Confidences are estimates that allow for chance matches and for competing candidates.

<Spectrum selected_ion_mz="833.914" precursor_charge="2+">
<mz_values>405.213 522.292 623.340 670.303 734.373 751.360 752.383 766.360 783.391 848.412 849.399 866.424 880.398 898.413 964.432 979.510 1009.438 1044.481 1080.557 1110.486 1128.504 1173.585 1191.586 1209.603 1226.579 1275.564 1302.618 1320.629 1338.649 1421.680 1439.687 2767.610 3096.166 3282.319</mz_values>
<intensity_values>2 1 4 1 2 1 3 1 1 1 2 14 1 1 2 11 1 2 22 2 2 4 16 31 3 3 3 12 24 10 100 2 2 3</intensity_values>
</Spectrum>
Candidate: NITEETLNETVEFK
Match probability: 99%
Next best: none close
Modified residues: none | Elemental formula: C72H115N17O28 | Calculated mass: 1665.8097 Da | Matched intensity: 91% | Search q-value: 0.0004
Assignments: y3-H2O (405.213), y4 (522.292), y5 (623.340), b6-H2O (670.303), y6-H2O (734.373), y6 (752.383), b7-H2O (783.391), y7-H2O (848.412), y7-NH3 (849.399), y7 (866.424), b8-NH3 (898.413), y8 (979.510), b9 (1044.481), y9 (1080.557), b10-NH3 (1128.504), y10-H2O (1191.586), y10 (1209.603), b11-H2O (1226.579), y11-H2O (1320.629), y11 (1338.649), y12-H2O (1421.680), y12 (1439.687)

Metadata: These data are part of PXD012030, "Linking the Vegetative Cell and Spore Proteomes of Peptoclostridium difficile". Material from Clostridioides difficile 630 was analysed. Experimental condition: strain: 630; method: 15N metabolic labelling; ZIC-HILIC fractionation; nanoLC FT-ICR MS/MS. The proteins were cleaved with trypsin.